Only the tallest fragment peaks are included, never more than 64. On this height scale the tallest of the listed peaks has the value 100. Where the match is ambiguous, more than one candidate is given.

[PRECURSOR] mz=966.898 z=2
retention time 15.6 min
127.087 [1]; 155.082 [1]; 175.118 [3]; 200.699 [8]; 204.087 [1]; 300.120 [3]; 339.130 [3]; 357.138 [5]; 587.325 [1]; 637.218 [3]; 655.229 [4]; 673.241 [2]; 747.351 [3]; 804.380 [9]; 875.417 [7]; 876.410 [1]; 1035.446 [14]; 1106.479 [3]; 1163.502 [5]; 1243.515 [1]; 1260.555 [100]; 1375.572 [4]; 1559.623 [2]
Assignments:
127.087 internal GP-CO
155.082 internal GP
175.118 y1
300.120 internal PSD
357.138 internal DGPS
587.325 y5
655.229 b8-H2O
673.241 b8
747.351 y6
804.380 y7
875.417 y8
1035.446 y9
1106.479 y10
1163.502 y11
1260.555 y12
1375.572 y13
Peptide: GSGDGPSDPGAC(+57.02)AGC(+57.02)GNQLR, 99%
PTMs: carbamidomethylation on C12 and carbamidomethylation on C15
Calculated mass: 1931.7850 Da
Intensity explained: 90%
Bonds covered: 10 of 19
Protein's organism: Apis mellifera

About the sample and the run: Sampled organism(s): Apis mellifera. Nurse bee antennae homogenized in liquid nitrogen, urea/thiourea/CHAPS lysis, trypsin digestion, high pH reversed-phase fractionation into 7 fractions; nano-LC-MS/MS on Q Exactive HF with EASY-nLC 1200; label-free quantification in PEAKS. Proteins were proteolysed with trypsin.